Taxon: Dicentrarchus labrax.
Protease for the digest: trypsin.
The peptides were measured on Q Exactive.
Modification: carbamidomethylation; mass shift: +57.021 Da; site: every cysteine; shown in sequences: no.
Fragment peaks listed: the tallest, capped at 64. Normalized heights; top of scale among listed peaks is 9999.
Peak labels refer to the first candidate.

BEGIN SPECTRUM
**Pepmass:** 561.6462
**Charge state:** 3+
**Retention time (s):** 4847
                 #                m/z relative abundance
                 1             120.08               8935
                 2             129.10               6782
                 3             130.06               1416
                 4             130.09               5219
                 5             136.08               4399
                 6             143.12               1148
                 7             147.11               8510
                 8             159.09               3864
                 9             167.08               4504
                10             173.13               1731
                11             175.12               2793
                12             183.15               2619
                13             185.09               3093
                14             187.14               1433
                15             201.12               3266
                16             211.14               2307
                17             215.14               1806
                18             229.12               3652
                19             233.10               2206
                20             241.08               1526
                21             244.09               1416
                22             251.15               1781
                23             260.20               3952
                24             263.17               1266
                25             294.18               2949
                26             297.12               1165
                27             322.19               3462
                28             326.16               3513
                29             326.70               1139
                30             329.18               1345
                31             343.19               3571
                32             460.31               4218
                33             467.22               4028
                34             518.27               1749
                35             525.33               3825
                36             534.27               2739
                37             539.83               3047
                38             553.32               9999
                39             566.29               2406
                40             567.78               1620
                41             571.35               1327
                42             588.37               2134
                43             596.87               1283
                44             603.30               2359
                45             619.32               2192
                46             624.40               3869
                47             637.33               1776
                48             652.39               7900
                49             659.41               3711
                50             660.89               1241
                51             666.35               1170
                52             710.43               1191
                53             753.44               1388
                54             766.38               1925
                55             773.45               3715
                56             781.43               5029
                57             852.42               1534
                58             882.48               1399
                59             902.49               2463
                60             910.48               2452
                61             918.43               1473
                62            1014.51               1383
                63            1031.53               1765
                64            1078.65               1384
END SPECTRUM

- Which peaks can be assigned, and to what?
  553.32 [b4]; 147.11 [y1]; 652.39 [b5]; 129.10 [y1-H2O]; 130.09 [y1-NH3]; 781.43 [b6]; 460.31 [y4]; 260.20 [y2]; 624.40 [a5]; 159.09 [immonium W]; 525.33 [a4]; 773.45 [y7]; 659.41 [y6]; 229.12 [internal-VE]; 343.19 [b2]; 326.16 [b2-NH3]; 201.12 [internal-SI]; 183.15 [internal-PL-CO]; 902.49 [y8]; 910.48 [b7]; 211.14 [internal-PL]; 588.37 [y5]; 1031.53 [y9]; 173.13 [internal-SI-CO]; 187.14 [y3^2+]; 244.09 [internal-EN]; 882.48 [a7]; 753.44 [a6]; 1014.51 [y9-NH3]; 329.18 [internal-QSI]; 571.35 [y5-NH3]; 326.70 [b5^2+]

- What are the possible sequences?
  WRPLVEENAQSILK
Confidence: 99%

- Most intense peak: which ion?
  That's b4 at m/z 553.32, in other words the first 4 residues (WRPL), charge 1+.

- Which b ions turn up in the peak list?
  b2, b4, b5, b6 and b7.